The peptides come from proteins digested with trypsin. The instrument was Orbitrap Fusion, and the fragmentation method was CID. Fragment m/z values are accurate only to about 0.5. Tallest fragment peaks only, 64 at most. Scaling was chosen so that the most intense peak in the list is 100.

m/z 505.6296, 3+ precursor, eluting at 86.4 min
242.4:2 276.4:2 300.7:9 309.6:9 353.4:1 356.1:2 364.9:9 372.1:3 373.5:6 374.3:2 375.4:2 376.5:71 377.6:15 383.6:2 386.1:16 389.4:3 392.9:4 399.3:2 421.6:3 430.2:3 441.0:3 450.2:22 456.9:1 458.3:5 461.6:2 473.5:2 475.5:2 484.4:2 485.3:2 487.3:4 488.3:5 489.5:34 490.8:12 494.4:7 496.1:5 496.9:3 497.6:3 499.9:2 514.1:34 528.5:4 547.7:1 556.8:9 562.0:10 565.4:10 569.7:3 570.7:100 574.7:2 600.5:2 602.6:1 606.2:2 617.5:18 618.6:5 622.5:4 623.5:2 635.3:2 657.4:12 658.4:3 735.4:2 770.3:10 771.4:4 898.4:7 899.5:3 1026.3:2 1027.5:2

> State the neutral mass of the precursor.
A neutral mass of 1513.867 Da follows from (m/z − 1.00728) × 3.

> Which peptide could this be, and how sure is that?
{"RLEEELQQLK[+229.1629]": 0.99}

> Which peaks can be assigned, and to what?
y3++ at 309.6, y4++ at 373.5, y1 at 376.5, y1 isotope at 377.6, b6++ at 386.1, b7++ at 450.2, y2 at 489.5, y6++ at 494.4, b8++ at 514.1, b4 at 528.5, b9++ at 570.7, y3 at 617.5, y3 isotope at 618.6, b5 at 657.4, b5 isotope at 658.4, b6 at 770.3, b6 isotope at 771.4, b7 at 898.4, b7 isotope at 899.5

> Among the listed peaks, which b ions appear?
b4, b5, b6, b7, b8 and b9.

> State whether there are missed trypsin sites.
The enzyme failed to cut after R1, giving a count of 1.

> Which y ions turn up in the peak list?
y1, y2, y3, y4 and y6.